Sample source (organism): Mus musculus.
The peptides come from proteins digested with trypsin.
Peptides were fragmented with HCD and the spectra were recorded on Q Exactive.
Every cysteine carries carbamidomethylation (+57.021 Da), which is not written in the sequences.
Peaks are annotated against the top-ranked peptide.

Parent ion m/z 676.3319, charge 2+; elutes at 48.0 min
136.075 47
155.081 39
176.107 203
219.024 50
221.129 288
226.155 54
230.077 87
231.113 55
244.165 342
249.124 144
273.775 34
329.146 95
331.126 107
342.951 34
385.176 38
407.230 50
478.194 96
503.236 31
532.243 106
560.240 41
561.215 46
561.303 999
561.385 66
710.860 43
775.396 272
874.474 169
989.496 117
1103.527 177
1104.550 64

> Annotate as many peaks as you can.
- y5, 561.303
- y2, 244.165
- a2, 221.129
- y7, 775.396
- y10, 1103.527
- y8, 874.474
- b2, 249.124
- y9, 989.496
- int(TND), 331.126
- b4, 478.194
- int(NDV), 329.146
- int(ND), 230.077
- b2-H2O, 231.113
- y2-H2O, 226.155
- y3, 407.230
- imm Y, 136.075
- b5-NH3, 560.240
- int(PG), 155.081

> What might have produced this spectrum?
FTNDVVDPGYPK
How sure: very high

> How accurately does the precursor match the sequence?
Compared with the calculated m/z (676.3301), the error amounts to +2.7 ppm.

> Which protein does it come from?
Proteoglycan 4 (Prg4, Q9JM99), residues 868 to 879.